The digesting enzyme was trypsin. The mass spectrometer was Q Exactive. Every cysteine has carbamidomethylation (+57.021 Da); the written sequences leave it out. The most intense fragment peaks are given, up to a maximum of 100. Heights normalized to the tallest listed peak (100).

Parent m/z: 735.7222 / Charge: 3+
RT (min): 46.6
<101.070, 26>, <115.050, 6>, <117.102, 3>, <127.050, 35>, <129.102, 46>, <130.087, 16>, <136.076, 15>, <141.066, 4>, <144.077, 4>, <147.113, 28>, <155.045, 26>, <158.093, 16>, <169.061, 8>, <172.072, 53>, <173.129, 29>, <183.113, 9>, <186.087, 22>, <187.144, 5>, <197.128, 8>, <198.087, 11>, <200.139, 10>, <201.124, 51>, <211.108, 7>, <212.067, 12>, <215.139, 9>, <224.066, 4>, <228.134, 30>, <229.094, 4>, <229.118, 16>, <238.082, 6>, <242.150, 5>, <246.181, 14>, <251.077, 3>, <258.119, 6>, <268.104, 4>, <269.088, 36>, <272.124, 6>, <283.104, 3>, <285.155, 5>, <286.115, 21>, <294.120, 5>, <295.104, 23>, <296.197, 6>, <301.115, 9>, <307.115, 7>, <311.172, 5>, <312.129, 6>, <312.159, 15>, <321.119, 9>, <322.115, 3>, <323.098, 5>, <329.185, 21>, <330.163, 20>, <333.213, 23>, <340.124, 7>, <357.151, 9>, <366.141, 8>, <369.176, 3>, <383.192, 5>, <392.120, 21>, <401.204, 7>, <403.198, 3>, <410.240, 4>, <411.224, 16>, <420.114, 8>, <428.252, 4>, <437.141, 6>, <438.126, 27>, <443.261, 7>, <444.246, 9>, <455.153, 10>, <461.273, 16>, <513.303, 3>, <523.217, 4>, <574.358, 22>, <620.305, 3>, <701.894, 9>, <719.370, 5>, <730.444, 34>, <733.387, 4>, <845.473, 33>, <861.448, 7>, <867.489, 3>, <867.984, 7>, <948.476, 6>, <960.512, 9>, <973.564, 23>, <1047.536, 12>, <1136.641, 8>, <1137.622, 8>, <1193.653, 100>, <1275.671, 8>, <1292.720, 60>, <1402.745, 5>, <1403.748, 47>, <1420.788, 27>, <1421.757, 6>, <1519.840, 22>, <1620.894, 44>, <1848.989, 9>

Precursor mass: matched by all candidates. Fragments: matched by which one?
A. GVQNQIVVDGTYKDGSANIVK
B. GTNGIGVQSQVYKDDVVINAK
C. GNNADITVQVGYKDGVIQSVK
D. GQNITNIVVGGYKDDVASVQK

Option C. b and y ions that find a matching peak: 4 for A, 1 for B, 19 for C and 4 for D.

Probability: 0.99
Annotation:
| m/z | ion |
|---|---|
| 147.113 | y1 |
| 246.181 | y2 |
| 333.213 | y3 |
| 461.273 | y4 |
| 574.358 | y5 |
| 730.444 | y7 |
| 845.473 | y8 |
| 973.564 | y9 |
| 1136.641 | y10 |
| 1193.653 | y11 |
| 1292.720 | y12 |
| 1420.788 | y13 |
| 1519.840 | y14 |
| 1620.894 | y15 |
| 867.489 | y16++ |
| 1848.989 | y17 |
| 172.072 | b2 |
| 286.115 | b3 |
| 357.151 | b4 |
| 129.102 | y1-H2O |
| 130.087 | y1-NH3 |
| 443.261 | y4-H2O |
| 444.246 | y4-NH3 |
| 1403.748 | y13-NH3 |
| 701.894 | y13-H2O++ |
| 155.045 | b2-NH3 |
| 268.104 | b3-H2O |
| 269.088 | b3-NH3 |
| 340.124 | b4-NH3 |
| 455.153 | b5-NH3 |
| 144.077 | a2 |
| 258.119 | a3 |
| 158.093 | NA-CO internal |
| 173.129 | TV-CO internal |
| 183.113 | TV-H2O internal |
| 186.087 | NA internal |
| 187.144 | IT-CO internal |
| 197.128 | IT-H2O internal |
| 200.139 | VQ-CO internal |
| 201.124 | TV internal |
| 215.139 | IT internal |
| 228.134 | VQ internal |
| 229.094 | NN internal |
| 229.118 | DI internal |
| 242.150 | IQ internal |
| 272.124 | DGV internal |
| 285.155 | QVG internal |
| 301.115 | NAD internal |
| 311.172 | TVQ-H2O internal |
| 329.185 | TVQ internal |
| 330.163 | DIT internal |
| 401.204 | ADIT internal |
| 428.252 | TVQV internal |
| 101.070 | Q immonium |
| 136.076 | Y immonium |